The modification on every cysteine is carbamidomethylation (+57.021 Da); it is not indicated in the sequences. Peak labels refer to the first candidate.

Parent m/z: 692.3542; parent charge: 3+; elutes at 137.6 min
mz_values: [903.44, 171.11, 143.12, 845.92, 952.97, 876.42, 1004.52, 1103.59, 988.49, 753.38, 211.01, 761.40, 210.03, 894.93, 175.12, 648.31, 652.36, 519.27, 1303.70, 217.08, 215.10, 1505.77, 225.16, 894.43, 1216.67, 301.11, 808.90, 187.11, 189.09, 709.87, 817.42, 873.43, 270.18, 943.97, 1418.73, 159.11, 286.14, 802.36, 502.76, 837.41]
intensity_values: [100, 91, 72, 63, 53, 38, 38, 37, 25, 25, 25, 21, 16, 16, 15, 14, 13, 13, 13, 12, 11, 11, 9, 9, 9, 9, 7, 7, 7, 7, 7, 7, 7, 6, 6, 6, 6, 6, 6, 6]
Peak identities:
- y1, 175.12
- y4, 519.27
- y5, 648.31
- y6, 761.40
- y7, 876.42
- y8, 1004.52
- y8++, 502.76
- y9, 1103.59
- y10, 1216.67
- y11, 1303.70
- y11++, 652.36
- y12, 1418.73
- y12++, 709.87
- y13, 1505.77
- y13++, 753.38
- y14++, 817.42
- y15++, 845.92
- y16++, 903.44
- y17++, 952.97
- y18++, 988.49
- b2, 171.11
- b3, 270.18
- y14-NH3++, 808.90
- y15-NH3++, 837.41
- y16-H2O++, 894.43
- y16-NH3++, 894.93
- y17-H2O++, 943.97
- a2, 143.12
- int. VD-CO, 187.11
- int. VD, 215.10
- int. AVD, 286.14
- int. DGQ, 301.11
Candidate peptides: {"VAVDGQSDSIVKDIENMVR": 0.99}
Modified residues: none
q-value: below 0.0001
Measured neutral mass: 2074.041 Da
Residues whose order the peaks leave open: N16-V18

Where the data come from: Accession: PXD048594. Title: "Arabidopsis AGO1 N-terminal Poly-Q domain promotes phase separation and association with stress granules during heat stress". Sample source (organism): Arabidopsis thaliana. Experimental condition: material: seedlings, GFP immunoprecipitate. The sample was digested using trypsin. Recorded on Q Exactive Plus.